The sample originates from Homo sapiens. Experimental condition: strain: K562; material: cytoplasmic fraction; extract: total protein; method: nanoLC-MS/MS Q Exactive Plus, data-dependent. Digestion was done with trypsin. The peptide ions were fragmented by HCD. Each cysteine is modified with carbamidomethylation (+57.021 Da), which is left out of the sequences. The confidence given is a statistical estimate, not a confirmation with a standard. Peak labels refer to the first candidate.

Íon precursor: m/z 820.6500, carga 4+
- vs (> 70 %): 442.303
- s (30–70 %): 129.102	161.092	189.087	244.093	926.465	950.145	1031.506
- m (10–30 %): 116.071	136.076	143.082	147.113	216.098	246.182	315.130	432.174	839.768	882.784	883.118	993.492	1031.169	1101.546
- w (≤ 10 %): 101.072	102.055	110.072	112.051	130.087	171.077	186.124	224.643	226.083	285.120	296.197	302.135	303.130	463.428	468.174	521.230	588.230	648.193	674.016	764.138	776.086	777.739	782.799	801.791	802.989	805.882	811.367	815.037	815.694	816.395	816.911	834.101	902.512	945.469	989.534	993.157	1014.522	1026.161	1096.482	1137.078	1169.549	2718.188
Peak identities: 442.303 y4+, 129.102 y1-H2O+, 950.145 y24+++, 161.092 a2+, 926.465 y23+++, 1031.506 y26+++ isotope, 189.087 b2+, 315.130 int. NEA, 993.492 y25+++ isotope, 147.113 y1+, 432.174 b4+, 246.182 y2+, 1031.169 y26+++, 102.055 imm E, 993.157 y25+++, 989.534 y9+, 816.395 prec-NH3++++, 303.130 b3+, 101.072 imm Q, 130.087 y1-NH3+, 285.120 b3-H2O+, 171.077 b2-H2O+, 296.197 int. PVV
Candidate: STNEAM(+15.99)EWMNNKLNLQNKQSLTMDPVVK
Conf.: 0.45
Not ruled out: STNEAMEWM(+15.99)NNKLNLQNKQSLTMDPVVK, 0.45
Same sequence; the site is what is uncertain.
Protein match: Heat shock 70 kDa protein 4 (HSPA4, P34932)
Residues: 737-764
Neutral mass: 3278.571 Da